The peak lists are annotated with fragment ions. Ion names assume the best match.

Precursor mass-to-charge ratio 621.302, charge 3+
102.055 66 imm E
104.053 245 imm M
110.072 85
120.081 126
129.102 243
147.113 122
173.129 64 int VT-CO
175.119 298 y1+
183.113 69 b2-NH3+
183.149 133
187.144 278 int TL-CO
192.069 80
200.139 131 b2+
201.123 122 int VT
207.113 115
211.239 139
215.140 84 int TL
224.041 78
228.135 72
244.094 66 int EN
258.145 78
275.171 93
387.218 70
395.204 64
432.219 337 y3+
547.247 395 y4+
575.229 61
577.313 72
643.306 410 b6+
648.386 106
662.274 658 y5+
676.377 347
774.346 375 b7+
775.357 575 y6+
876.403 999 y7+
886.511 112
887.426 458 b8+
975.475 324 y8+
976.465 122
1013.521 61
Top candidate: KAAENEMIVTLDDQER
Chance of being right: 99%
Modified residues: none | Monoisotopic mass: 1860.8887 Da | Share of listed intensity explained: 71% | Cleavages seen: 10 of 15 | Source protein: Phenylalanine--tRNA ligase beta subunit (pheT, P17922) | Residues whose order the peaks leave open: K1-A2, A3-E6, Q14-E15

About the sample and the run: The analysed material came from Bacillus subtilis subsp. subtilis str. 168. B. subtilis 168 cells crosslinked in cell with DSSO or untreated, lysed, native size-exclusion co-fractionation, trypsin digestion, C18 cleanup; label-free LC-MS/MS on Q Exactive HF with Ultimate 3000, 90 min gradient; MaxQuant peak lists. Recorded for this sample: strain: 168. Proteins were cut into peptides with trypsin.